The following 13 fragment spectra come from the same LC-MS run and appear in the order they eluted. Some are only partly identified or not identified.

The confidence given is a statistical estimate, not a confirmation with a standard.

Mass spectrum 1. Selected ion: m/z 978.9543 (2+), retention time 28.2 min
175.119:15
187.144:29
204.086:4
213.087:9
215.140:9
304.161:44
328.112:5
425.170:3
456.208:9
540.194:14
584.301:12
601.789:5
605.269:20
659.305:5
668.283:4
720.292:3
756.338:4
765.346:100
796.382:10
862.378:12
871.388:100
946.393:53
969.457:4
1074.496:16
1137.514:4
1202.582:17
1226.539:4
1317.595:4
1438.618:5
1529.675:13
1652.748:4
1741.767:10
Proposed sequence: TIPDPDDKKPEDWDER selected as M+1
Reliability: confident
Peak annotations:
* 175.119 = y1
* 187.144 = a2
* 213.087 = internal PD
* 215.140 = b2
* 304.161 = y2
* 328.112 = internal DPD
* 425.170 = internal PDPD
* 456.208 = internal PDDK
* 540.194 = internal PDPDD
* 584.301 = internal PDDKK
* 601.789 = y9++
* 605.269 = y4
* 659.305 = y10++
* 668.283 = internal PDPDDK
* 720.292 = y5
* 756.338 = y12-H2O++
* 765.346 = y12++
* 862.378 = y14-H2O++
* 871.388 = y14++
* 946.393 = y7
* 969.457 = prec-H2O++
* 1074.496 = y8
* 1202.582 = y9
* 1317.595 = y10
* 1529.675 = y12
* 1652.748 = b14
* 1741.767 = y14

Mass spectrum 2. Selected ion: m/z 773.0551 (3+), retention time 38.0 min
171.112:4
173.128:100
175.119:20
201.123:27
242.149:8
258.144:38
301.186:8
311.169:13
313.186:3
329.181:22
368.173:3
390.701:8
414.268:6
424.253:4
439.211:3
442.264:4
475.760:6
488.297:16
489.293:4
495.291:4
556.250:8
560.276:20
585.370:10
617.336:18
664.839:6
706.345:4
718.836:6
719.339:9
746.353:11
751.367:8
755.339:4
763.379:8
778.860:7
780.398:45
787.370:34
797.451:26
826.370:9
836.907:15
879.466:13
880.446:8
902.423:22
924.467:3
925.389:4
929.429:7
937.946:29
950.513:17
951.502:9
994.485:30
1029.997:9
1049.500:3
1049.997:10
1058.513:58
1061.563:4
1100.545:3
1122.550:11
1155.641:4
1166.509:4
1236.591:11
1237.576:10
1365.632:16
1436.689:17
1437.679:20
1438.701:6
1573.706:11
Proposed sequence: SLGALAMVH(ox)AENGDAVFEGQKR selected as M+1
Reliability: probable
Peak annotations:
* 171.112 = internal LG
* 173.128 = a2
* 175.119 = y1
* 201.123 = b2
* 242.149 = internal LGA
* 258.144 = b3
* 301.186 = a4
* 311.169 = b4-H2O
* 313.186 = internal GALA
* 329.181 = b4
* 414.268 = a5
* 424.253 = b5-H2O
* 442.264 = b5
* 488.297 = y4
* 495.291 = b6-H2O
* 617.336 = y5
* 778.860 = y14-NH3++
* 787.370 = y14++
* 836.907 = y15++
* 902.423 = y16++
* 929.429 = y17-NH3++
* 937.946 = y17++
* 994.485 = y18++
* 1029.997 = y19++
* 1049.500 = y20-H2O++
* 1049.997 = y20-NH3++
* 1058.513 = y20++

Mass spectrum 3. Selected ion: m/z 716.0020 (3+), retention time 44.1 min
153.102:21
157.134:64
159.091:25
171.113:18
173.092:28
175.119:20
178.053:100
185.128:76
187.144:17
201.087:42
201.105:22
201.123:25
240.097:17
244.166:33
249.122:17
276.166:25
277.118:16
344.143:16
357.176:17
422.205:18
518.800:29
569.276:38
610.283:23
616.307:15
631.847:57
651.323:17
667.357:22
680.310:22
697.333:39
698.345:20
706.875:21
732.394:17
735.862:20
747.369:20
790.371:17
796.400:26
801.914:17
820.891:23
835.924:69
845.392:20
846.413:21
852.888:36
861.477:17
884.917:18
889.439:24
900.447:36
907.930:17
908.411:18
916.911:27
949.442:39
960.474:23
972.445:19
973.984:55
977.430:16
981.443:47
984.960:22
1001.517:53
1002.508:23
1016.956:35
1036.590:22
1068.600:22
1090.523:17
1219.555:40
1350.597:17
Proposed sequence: LAEQAERYEEMIEFMEK
Reliability: unlikely
Close rivals: LAEQAERYEEMVE(me)FMEK (unlikely); LAEQAERYEEMVEFME(me)K (unlikely)
Peak annotations under the best match:
* 157.134 = a2
* 185.128 = b2
* 610.283 = b10++
* 796.400 = y6
* 852.888 = y13++
* 908.411 = y14-NH3++
* 916.911 = y14++
* 972.445 = y15-H2O++
* 981.443 = y15++
* 1016.956 = y16++
* 1090.523 = b9
* 1219.555 = b10
* 1350.597 = b11

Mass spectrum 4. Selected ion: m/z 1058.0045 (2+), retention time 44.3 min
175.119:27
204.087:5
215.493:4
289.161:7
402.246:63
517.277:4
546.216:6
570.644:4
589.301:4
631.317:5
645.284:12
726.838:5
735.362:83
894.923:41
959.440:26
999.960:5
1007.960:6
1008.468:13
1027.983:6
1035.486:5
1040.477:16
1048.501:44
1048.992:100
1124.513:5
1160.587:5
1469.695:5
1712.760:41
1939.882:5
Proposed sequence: VPEGFDYELYNRNDINR selected as M+1
Reliability: confident
Peak annotations:
* 175.119 = y1
* 289.161 = y2
* 402.246 = y3
* 517.277 = y4
* 546.216 = internal PEGFD
* 589.301 = y9++
* 631.317 = y5
* 645.284 = b6
* 726.838 = y11-NH3++
* 735.362 = y11++
* 894.923 = y14++
* 959.440 = y15++
* 1007.960 = y16++
* 1008.468 = y16++ isotope
* 1048.501 = prec-H2O++
* 1048.992 = prec-NH3++
* 1160.587 = y9-NH3
* 1469.695 = y11
* 1712.760 = b14
* 1939.882 = b16

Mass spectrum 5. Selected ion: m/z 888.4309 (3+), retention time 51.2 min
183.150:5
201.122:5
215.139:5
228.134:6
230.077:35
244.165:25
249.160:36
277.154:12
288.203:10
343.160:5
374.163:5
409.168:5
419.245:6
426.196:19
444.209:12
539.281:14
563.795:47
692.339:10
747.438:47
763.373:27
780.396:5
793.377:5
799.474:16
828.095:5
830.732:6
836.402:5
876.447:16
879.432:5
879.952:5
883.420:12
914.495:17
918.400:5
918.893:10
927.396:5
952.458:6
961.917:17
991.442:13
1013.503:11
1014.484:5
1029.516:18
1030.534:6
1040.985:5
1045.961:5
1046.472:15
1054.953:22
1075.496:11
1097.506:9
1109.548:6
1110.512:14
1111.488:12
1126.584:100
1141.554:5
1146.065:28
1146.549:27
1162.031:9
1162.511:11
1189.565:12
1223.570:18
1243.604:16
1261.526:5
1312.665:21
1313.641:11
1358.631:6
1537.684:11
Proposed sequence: GTQSPLIKDEFC(cam)LC(cam)HLATGDMLR selected as M+1
Reliability: possible
Close rivals: GTQSPIIKDEFC(cam)LC(cam)HLATGDMLR selected as M+1 (possible)
These differ only by I and L, which have the same mass.
Peak annotations under the best match:
* 288.203 = y2
* 374.163 = b4
* 419.245 = y3
* 692.339 = y6
* 763.373 = y7
* 876.447 = y8
* 1013.503 = y9
* 1243.604 = y21-H2O++
* 1358.631 = b12-H2O

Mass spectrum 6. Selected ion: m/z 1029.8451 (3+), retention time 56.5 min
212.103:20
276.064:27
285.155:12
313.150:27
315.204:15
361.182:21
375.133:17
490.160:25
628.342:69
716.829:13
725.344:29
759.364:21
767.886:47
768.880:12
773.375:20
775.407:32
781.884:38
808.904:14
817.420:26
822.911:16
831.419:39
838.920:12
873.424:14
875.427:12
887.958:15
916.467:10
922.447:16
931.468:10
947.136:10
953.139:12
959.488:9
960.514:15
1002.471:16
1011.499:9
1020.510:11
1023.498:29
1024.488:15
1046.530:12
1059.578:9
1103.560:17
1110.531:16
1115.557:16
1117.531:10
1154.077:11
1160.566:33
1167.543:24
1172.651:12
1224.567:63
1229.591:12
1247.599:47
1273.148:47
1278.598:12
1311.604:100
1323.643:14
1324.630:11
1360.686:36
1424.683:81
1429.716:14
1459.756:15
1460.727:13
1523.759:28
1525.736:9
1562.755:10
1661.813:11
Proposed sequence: C(cam)DVDIRKDLYGNIVLSGGSTM(ox)FPGIADR selected as M+2
Reliability: confident
Peak annotations:
* 276.064 = b2
* 285.155 = internal GNI
* 361.182 = y3
* 375.133 = b3
* 490.160 = b4
* 628.342 = y6
* 716.829 = b12-NH3++
* 725.344 = b12++
* 773.375 = b13-NH3++
* 775.407 = y7
* 781.884 = b13++
* 822.911 = b14-NH3++
* 831.419 = b14++
* 887.958 = b15++
* 922.447 = y8
* 931.468 = b16++
* 959.488 = y9-CH4SO
* 1002.471 = b8
* 1023.498 = y9
* 1046.530 = y10-CH4SO
* 1110.531 = y10
* 1115.557 = b9
* 1160.566 = y12-CH4SO
* 1167.543 = y11
* 1224.567 = y12
* 1229.591 = b22++
* 1247.599 = y13-CH4SO
* 1278.598 = b10
* 1311.604 = y13
* 1360.686 = y14-CH4SO
* 1424.683 = y14
* 1459.756 = y15-CH4SO
* 1523.759 = y15
* 1562.755 = b13
* 1661.813 = b14

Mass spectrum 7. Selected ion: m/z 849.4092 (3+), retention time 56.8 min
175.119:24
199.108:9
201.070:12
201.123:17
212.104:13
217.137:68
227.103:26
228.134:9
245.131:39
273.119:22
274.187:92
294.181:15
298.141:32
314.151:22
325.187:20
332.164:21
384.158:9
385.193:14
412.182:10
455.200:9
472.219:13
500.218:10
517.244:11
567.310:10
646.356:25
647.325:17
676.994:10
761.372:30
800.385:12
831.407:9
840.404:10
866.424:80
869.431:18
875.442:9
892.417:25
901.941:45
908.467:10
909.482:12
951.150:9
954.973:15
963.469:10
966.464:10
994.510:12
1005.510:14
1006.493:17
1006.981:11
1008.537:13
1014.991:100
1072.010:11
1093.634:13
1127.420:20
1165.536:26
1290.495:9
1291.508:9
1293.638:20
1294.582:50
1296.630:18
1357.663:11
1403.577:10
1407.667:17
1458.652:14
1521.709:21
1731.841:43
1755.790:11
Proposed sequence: MLSANPEAPLNIEC(cam)LMDEKDVR selected as M+1
Reliability: confident
Peak annotations:
* 175.119 = y1
* 199.108 = internal PE-CO
* 201.123 = internal LS
* 212.104 = internal NP
* 217.137 = a2
* 227.103 = internal PE
* 228.134 = internal LN
* 245.131 = b2
* 273.119 = internal SAN
* 274.187 = y2
* 298.141 = internal PEA
* 314.151 = b3-H2O
* 325.187 = internal PLN
* 332.164 = b3
* 385.193 = b4-H2O
* 412.182 = internal ANPE
* 500.218 = b5-NH3
* 517.244 = b5
* 567.310 = internal PLNIE
* 646.356 = y5
* 761.372 = y6
* 866.424 = y14++
* 892.417 = y7
* 901.941 = y15++
* 966.464 = y16++
* 1005.510 = y8
* 1006.493 = b10-H2O
* 1014.991 = y17++
* 1072.010 = y18++
* 1165.536 = y9
* 1294.582 = y10
* 1407.667 = y11
* 1521.709 = y12
* 1731.841 = y14

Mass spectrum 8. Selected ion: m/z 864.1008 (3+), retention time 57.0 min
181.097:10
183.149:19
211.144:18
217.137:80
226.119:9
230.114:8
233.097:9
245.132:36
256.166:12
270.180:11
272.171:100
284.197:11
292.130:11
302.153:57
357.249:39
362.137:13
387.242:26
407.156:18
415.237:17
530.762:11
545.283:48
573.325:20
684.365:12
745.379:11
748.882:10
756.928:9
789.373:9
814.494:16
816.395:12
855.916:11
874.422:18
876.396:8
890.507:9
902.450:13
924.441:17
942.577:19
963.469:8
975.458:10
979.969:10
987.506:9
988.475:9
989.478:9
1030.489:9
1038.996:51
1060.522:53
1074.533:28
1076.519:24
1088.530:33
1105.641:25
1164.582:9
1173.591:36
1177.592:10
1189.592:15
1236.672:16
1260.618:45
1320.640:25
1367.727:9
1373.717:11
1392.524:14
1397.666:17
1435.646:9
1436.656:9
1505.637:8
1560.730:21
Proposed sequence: MLGLVTQTSVYHWSIEGDSEPVK(me)
Reliability: possible
Peak annotations:
* 217.137 = a2
* 230.114 = internal TQ
* 245.132 = b2
* 270.180 = internal GLV
* 284.197 = internal LGL
* 302.153 = b3
* 357.249 = y3
* 387.242 = a4
* 415.237 = b4
* 573.325 = y5
* 745.379 = y7
* 874.422 = y8
* 924.441 = y16++
* 979.969 = y17-NH3++
* 987.506 = y9
* 988.475 = y17++
* 1030.489 = y18-NH3++
* 1038.996 = y18++
* 1074.533 = y10
* 1088.530 = y19++
* 1164.582 = y21-H2O++
* 1173.591 = y21++
* 1260.618 = y11
* 1397.666 = y12
* 1560.730 = y13

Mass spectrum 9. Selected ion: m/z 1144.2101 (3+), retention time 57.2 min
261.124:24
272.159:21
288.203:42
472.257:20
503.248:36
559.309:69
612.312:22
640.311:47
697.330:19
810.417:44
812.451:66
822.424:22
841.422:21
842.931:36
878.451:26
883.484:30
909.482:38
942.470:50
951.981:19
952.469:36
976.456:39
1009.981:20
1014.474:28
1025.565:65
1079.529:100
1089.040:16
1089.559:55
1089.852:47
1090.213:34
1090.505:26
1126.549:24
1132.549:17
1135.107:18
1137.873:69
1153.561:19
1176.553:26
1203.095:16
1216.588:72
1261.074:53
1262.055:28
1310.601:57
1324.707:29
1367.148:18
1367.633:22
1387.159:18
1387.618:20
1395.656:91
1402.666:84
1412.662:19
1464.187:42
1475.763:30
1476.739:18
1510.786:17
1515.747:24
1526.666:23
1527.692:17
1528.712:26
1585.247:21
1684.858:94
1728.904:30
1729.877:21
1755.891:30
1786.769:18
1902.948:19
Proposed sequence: YPIEHGIVSNWDDMEKIWHHTFYNELR selected as M+1
Reliability: confident
Peak annotations:
* 261.124 = b2
* 288.203 = y2
* 503.248 = b4
* 612.312 = a5
* 640.311 = b5
* 697.330 = b6
* 810.417 = b7
* 822.424 = y12++
* 841.422 = y6
* 909.482 = b8
* 942.470 = y7
* 952.469 = y14++
* 1009.981 = y15++
* 1014.474 = b17++
* 1079.529 = y8
* 1137.873 = prec-H2O+++
* 1216.588 = y9
* 1261.074 = y19++
* 1310.601 = y20++
* 1367.148 = y21++
* 1387.159 = y22-NH3++
* 1395.656 = y22++
* 1402.666 = y10
* 1464.187 = y23++
* 1515.747 = y11
* 1528.712 = y24++
* 1585.247 = y25++
* 1786.769 = b15

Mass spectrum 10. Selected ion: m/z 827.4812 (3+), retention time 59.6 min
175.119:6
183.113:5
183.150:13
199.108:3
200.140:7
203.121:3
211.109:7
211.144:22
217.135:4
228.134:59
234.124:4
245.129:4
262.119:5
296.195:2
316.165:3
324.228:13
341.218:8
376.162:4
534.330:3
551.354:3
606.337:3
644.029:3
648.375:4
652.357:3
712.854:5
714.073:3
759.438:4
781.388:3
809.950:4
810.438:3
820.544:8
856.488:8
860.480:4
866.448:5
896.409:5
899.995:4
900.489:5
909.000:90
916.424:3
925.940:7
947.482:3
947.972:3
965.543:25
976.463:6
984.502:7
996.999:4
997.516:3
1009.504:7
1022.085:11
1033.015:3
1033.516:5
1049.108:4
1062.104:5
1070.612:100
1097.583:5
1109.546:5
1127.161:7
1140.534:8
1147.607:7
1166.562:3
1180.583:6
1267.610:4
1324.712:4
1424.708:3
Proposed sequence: LNLPILPTTTIGSFPQTVE(me)LRR
Reliability: unlikely
Close rivals: LNLPILPTTTIGSFPQTVELR(me)R (unlikely)
The fragments leave the site open.
Peak annotations under the best match:
* 175.119 = y1
* 183.150 = internal LP-CO
* 199.108 = internal PT
* 200.140 = a2
* 211.109 = b2-NH3
* 211.144 = internal LP
* 217.135 = internal FP-CO
* 228.134 = b2
* 245.129 = internal FP
* 324.228 = internal LPI
* 341.218 = b3
* 534.330 = b5-NH3
* 551.354 = b5
* 652.357 = y11++
* 714.073 = y19+++
* 809.950 = y14++
* 860.480 = y15++
* 899.995 = y16-H2O++
* 900.489 = y16-NH3++
* 909.000 = y16++
* 965.543 = y17++
* 1022.085 = y18++
* 1062.104 = y19-NH3++
* 1070.612 = y19++
* 1127.161 = y20++

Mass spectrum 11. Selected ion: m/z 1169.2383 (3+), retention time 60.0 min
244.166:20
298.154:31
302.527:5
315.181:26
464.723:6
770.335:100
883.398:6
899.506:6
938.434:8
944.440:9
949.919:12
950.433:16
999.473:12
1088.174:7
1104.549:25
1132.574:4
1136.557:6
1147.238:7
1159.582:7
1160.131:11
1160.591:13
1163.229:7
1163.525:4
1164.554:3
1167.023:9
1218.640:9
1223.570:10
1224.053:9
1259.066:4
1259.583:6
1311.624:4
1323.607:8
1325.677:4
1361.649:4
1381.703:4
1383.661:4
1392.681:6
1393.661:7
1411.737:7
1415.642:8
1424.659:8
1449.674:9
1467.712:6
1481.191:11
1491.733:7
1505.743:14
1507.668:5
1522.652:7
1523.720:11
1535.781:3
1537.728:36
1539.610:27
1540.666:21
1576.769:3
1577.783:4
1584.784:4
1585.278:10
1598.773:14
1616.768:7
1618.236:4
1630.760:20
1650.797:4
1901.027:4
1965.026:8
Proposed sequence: GYFEDRRPASNMDPYVVTSM(ox)IAETTIIWKP selected as M+2
Reliability: possible
Close rivals: GYFEDRRPASNMDPYVVTSM(ox)IAETTILWKP selected as M+2 (possible)
These differ only by I and L, which have the same mass.
Peak annotations under the best match:
* 244.166 = y2
* 770.335 = b13++
* 949.919 = b16++
* 999.473 = b17++
* 1147.238 = prec-CH4SO+++
* 1167.023 = b20++
* 1223.570 = b21++
* 1259.066 = b22++
* 1323.607 = b23++
* 1415.642 = b25-H2O++
* 1424.659 = b12
* 1481.191 = b26++
* 1522.652 = b13-NH3
* 1537.728 = b27++
* 1630.760 = b28++
* 1965.026 = y17

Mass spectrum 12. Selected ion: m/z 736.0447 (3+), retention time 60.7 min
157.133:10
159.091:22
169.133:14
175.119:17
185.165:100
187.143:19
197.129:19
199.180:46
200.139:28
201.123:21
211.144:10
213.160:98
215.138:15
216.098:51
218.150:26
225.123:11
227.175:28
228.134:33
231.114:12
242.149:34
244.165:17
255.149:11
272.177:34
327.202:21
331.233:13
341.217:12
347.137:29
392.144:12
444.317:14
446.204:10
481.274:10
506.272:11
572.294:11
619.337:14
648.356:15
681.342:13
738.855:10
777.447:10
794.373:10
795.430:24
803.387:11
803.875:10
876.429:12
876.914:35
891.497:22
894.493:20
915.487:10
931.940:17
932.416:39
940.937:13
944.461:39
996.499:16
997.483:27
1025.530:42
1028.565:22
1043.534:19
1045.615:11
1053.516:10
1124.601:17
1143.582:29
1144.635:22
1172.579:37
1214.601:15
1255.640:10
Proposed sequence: VLIQFEDFAN(deam)HNAFDLLAK
Reliability: confident
Peak annotations:
* 185.165 = a2
* 200.139 = y2-H2O
* 201.123 = y2-NH3
* 213.160 = b2
* 218.150 = y2
* 331.233 = y3
* 392.144 = internal FED
* 444.317 = y4
* 506.272 = y9-NH3++
* 572.294 = y10++
* 681.342 = y12++
* 738.855 = y13++
* 777.447 = y7
* 794.373 = y14-H2O++
* 803.387 = y14++
* 876.914 = y15++
* 891.497 = y8
* 931.940 = y16-H2O++
* 932.416 = y16-NH3++
* 940.937 = y16++
* 997.483 = y17++
* 1028.565 = y9
* 1143.582 = y10
* 1214.601 = y11

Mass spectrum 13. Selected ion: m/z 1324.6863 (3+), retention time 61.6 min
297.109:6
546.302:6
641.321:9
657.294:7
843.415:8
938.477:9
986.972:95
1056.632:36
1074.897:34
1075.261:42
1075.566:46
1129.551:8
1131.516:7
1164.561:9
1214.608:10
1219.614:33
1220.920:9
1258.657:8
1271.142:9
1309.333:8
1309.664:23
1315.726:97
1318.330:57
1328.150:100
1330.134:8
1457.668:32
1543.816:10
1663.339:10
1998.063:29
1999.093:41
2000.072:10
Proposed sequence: VVDSMTDNLRPTRAEATDVANAVLDGSDAILLGAETLR selected as M+2
Reliability: possible
Peak annotations:
* 843.415 = b15++
* 986.972 = b18++
* 1056.632 = y10
* 1164.561 = b22++
* 1219.614 = y35+++
* 1315.726 = y13
* 1318.330 = prec-NH3+++
* 1328.150 = b25++
* 1457.668 = b28++
* 1543.816 = y15
* 1998.063 = y20

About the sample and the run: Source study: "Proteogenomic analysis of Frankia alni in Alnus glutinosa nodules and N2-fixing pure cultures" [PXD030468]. Pellets lysed in LDS buffer with bead-beating, short SDS-PAGE, single-band in-gel reduction, iodoacetamide alkylation and trypsin digestion. NanoLC C18 60 min gradient on a Q Exactive HF, Top20 data-dependent acquisition, spectral counting. Sample conditions: organism: Frankia alni; strain: ACN14a. enzyme=trypsin. Data acquired on Q Exactive HF.